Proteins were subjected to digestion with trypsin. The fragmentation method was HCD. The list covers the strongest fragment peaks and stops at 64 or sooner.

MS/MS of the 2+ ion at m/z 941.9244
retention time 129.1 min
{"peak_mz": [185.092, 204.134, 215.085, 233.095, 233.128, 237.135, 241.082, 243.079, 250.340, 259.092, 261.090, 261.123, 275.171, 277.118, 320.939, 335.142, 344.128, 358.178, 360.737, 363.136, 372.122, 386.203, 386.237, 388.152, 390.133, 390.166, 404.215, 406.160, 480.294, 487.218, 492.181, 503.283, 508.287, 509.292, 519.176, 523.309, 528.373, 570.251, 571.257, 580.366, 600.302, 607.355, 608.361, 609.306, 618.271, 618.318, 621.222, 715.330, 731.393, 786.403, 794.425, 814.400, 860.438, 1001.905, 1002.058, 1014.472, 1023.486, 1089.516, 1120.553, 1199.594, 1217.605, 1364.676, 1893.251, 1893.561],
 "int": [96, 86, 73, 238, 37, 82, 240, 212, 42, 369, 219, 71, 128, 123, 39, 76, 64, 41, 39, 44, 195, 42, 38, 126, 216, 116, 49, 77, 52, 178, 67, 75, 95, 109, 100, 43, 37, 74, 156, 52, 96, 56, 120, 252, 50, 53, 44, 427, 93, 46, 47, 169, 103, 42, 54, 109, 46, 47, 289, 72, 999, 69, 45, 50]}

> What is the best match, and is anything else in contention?
1) EMEEFPPYELDVEAGK (99%)

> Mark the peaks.
y2 = 204.134, a2 = 233.095, internal-PY-CO = 233.128, internal-EE-H2O = 241.082, b2-H2O = 243.079, internal-EE = 259.092, b2 = 261.090, internal-PY = 261.123, y3 = 275.171, internal-EF = 277.118, internal-PPY = 358.178, b3-H2O = 372.122, y4-H2O = 386.203, internal-EEF-H2O = 388.152, b3 = 390.133, internal-PYE = 390.166, y4 = 404.215, internal-EEF = 406.160, internal-PPYE = 487.218, y5 = 503.283, b4 = 519.176, y6-H2O = 600.302, y11 2+ = 609.306, internal-PPYELD = 715.330, y7 = 731.393, y8 = 860.438, y10 = 1120.553, y11-H2O = 1199.594, y11 = 1217.605, y12 = 1364.676

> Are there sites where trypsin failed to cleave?
Zero.

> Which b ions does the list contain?
b2, b3 and b4.